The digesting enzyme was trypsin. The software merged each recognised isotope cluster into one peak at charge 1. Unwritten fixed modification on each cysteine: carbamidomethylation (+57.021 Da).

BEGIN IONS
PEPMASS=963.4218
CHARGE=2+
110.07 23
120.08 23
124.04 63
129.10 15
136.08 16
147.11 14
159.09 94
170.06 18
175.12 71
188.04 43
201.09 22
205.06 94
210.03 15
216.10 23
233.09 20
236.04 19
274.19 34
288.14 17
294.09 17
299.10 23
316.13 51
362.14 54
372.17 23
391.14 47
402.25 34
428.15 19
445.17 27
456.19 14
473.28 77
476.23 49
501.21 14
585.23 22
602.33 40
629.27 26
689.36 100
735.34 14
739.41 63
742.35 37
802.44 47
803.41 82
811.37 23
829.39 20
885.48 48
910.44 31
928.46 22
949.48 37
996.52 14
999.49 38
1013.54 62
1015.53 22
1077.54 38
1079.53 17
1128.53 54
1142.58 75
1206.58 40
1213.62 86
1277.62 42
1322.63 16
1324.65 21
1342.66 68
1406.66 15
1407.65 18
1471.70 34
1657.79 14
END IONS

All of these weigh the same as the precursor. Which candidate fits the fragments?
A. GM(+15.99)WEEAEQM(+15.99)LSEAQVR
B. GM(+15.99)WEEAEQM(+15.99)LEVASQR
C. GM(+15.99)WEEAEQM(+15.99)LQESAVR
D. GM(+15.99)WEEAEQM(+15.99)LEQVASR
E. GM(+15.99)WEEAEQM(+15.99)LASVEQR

GM(+15.99)WEEAEQM(+15.99)LSEAQVR, listed as A. How many b and y ions does each candidate match? 14 for A, 10 for B, 11 for C, 10 for D and 10 for E.

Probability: 99%
Fragment assignments: 175.12: y1, 274.19: y2, 402.25: y3, 473.28: y4, 602.33: y5, 689.36: y6, 802.44: y7, 949.48: y8, 1077.54: y9, 1206.58: y10, 1277.62: y11, 1406.66: y12, 205.06: b2, 391.14: b3, 885.48: y8-CH4SO, 1013.54: y9-CH4SO, 1142.58: y10-CH4SO, 1213.62: y11-CH4SO, 1342.66: y12-CH4SO, 1471.70: y13-CH4SO, 1657.79: y14-CH4SO, 456.19: b4-CH4SO, 585.23: b5-CH4SO, 445.17: internal WEE, 159.09: imm W